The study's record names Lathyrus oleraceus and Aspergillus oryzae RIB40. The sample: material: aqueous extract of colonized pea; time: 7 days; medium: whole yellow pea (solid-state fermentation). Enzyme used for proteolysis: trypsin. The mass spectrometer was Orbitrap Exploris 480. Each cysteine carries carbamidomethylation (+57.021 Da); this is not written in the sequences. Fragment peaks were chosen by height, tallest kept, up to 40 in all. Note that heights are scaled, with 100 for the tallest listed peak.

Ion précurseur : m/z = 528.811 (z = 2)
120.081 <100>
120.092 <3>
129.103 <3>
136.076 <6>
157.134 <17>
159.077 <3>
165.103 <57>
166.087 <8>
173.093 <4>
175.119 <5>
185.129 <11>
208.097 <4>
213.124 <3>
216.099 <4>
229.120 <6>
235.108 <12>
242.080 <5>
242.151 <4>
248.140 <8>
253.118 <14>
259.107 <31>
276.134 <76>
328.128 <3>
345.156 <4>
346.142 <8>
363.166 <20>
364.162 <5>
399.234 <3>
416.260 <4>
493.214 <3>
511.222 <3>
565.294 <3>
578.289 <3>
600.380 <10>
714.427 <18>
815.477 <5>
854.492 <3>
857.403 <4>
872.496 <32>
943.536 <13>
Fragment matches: 175.119 [y1+ +R]; 416.260 [y3+ +QL]; 600.380 [y5+ +AL]; 714.427 [y6+ +N]; 815.477 [y7+ +T]; 872.496 [y8+ +G]; 943.536 [y9+ +A]; 185.129 [b2+ +LA]; 242.151 [b3+ +G]; 399.234 [y3-NH3+]; 854.492 [y8-H2O+]; 157.134 [a2+]
Candidates:
1) LAGTNALQLR, 99%
Mods: none; Intensity explained: 24%; Bonds covered: 7 of 9; Protein: Fucose-specific lectin (fleA, Q2UNX8); Location: 117-126; Taxon: Aspergillus oryzae; Precursor neutral mass: 1055.607 Da; Peptide ends: one end was not made by the enzyme; Order not shown by the fragments: A6-L7, Q8-L9